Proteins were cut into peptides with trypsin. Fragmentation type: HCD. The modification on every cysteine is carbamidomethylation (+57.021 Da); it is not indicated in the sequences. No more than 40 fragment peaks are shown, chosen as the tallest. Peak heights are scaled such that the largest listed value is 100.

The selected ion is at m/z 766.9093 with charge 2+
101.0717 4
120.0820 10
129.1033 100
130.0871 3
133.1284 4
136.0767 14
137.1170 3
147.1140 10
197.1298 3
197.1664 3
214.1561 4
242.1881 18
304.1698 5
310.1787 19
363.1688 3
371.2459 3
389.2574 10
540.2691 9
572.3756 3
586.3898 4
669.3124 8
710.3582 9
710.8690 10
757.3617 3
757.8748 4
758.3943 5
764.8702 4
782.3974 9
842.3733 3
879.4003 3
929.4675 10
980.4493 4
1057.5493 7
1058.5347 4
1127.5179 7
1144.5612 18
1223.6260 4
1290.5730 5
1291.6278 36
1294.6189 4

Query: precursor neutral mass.
The expression (m/z − 1.00728) × 2 evaluates to 1531.804 Da.

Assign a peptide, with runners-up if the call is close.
{"LKFSQFLETEYK": "99%"}

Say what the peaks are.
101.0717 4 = imm(Q)
120.0820 10 = imm(F)
129.1033 100 = y1-H2O
130.0871 3 = y1-NH3
133.1284 4 = unassigned
136.0767 14 = imm(Y)
137.1170 3 = unassigned
147.1140 10 = y1
197.1298 3 = unassigned
197.1664 3 = unassigned
214.1561 4 = unassigned
242.1881 18 = b2
304.1698 5 = unassigned
310.1787 19 = y2
363.1688 3 = internal FSQ
371.2459 3 = b3-H2O
389.2574 10 = b3
540.2691 9 = y4
572.3756 3 = unassigned
586.3898 4 = unassigned
669.3124 8 = y5
710.3582 9 = unassigned
710.8690 10 = unassigned
757.3617 3 = unassigned
757.8748 4 = unassigned
758.3943 5 = precursor-NH3^2
764.8702 4 = unassigned
782.3974 9 = y6
842.3733 3 = unassigned
879.4003 3 = unassigned
929.4675 10 = y7
980.4493 4 = unassigned
1057.5493 7 = unassigned
1058.5347 4 = unassigned
1127.5179 7 = unassigned
1144.5612 18 = y9
1223.6260 4 = unassigned
1290.5730 5 = unassigned
1291.6278 36 = y10
1294.6189 4 = unassigned

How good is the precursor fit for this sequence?
The computed m/z is 766.9034; the error is therefore +7.7 ppm.